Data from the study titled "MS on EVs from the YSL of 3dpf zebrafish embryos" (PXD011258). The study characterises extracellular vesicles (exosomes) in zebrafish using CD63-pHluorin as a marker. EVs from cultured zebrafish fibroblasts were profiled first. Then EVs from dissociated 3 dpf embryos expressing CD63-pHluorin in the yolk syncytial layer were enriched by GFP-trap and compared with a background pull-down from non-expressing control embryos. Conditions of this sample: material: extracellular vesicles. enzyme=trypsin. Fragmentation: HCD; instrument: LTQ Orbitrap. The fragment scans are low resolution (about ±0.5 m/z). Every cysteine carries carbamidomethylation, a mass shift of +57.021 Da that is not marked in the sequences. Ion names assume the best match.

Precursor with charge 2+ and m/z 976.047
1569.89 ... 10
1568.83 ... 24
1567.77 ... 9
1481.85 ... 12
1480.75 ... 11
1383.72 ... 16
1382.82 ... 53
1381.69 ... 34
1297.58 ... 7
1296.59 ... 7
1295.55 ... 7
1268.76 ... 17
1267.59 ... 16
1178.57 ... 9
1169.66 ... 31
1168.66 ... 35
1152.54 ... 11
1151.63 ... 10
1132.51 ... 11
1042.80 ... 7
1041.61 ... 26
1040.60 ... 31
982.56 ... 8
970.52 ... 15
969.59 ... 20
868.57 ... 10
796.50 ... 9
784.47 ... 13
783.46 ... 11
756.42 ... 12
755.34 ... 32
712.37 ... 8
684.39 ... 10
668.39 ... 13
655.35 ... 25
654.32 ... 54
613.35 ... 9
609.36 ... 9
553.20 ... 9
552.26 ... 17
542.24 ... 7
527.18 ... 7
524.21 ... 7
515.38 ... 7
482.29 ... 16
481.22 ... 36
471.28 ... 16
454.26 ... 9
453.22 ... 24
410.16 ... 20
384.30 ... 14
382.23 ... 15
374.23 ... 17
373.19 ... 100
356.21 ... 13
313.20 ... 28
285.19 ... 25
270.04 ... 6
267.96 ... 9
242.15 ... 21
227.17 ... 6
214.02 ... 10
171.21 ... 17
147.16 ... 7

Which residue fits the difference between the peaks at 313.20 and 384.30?
With a residue mass of 71.04, alanine (A) matches the gap of 71.10.

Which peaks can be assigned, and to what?
y1 (147.16); y3 (373.19); y6 (654.32); y7 (755.34); y8 (868.57); y9 (969.59); y10 (1040.60); y11 (1168.66); y12 (1267.59); y13 (1381.69); y14 (1480.75); y15 (1567.77); y15^2+ (784.47); b2 (171.21); b3 (242.15); b4 (313.20); b5 (384.30); b6 (471.28); b8 (684.39); b9 (783.46); b11 (982.56); y11-NH3 (1151.63); b6-H2O (453.22); b7-H2O (552.26); b13-H2O (1178.57); a3 (214.02); a4 (285.19); a7 (542.24); a5 or y3-NH3 (356.21); y3 isotope (374.23); b6-H2O isotope (454.26); y6 isotope (655.35); y7 isotope (756.42); y9 isotope (970.52); y10 isotope (1041.61); y11 isotope (1169.66); y14 isotope (1481.85)

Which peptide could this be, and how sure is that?
1. AVAAASVNVQATITPALPEK, 99%

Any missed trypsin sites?
No.

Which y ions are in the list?
y1, y3, y6, y7, y8, y9, y10, y11, y12, y13, y14 and y15.